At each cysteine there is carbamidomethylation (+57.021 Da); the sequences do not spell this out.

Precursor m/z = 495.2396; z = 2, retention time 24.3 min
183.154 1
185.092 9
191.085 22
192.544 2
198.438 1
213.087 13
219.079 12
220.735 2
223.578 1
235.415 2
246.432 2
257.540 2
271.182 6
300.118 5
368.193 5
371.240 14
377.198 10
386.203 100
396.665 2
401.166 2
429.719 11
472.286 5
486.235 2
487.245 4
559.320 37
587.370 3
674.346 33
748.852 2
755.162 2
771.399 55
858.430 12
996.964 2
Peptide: MSPDSTPVR (99%)
Modifications: none
Calculated monoisotopic mass: 988.4648 Da
Precursor error: -0.1 ppm
Bonds covered: 6 of 8
Protein: DUF1772 domain-containing protein (CTHT_0056090, G0SC64)
Order taken from the database: P7-R9
Annotated peaks:
183.154 1 n/a
185.092 9 internal-SP
191.085 22 a(2)
192.544 2 n/a
198.438 1 n/a
213.087 13 internal-PD
219.079 12 b(2)
220.735 2 n/a
223.578 1 n/a
235.415 2 n/a
246.432 2 n/a
257.540 2 n/a
271.182 6 n/a
300.118 5 internal-SPD
368.193 5 n/a
371.240 14 y(3)
377.198 10 y(7)-H2O^2
386.203 100 y(7)^2
396.665 2 n/a
401.166 2 internal-PDST
429.719 11 y(8)^2
472.286 5 y(4)
486.235 2 parent-H2O^2
487.245 4 n/a
559.320 37 y(5)
587.370 3 n/a
674.346 33 y(6)
748.852 2 n/a
755.162 2 n/a
771.399 55 y(7)
858.430 12 y(8)
996.964 2 n/a

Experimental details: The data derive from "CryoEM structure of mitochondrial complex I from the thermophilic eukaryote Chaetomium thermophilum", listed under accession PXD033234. Sample: Thermochaetoides thermophila. Digestion enzyme: trypsin. Instrument and fragmentation method: Orbitrap Fusion Lumos, HCD.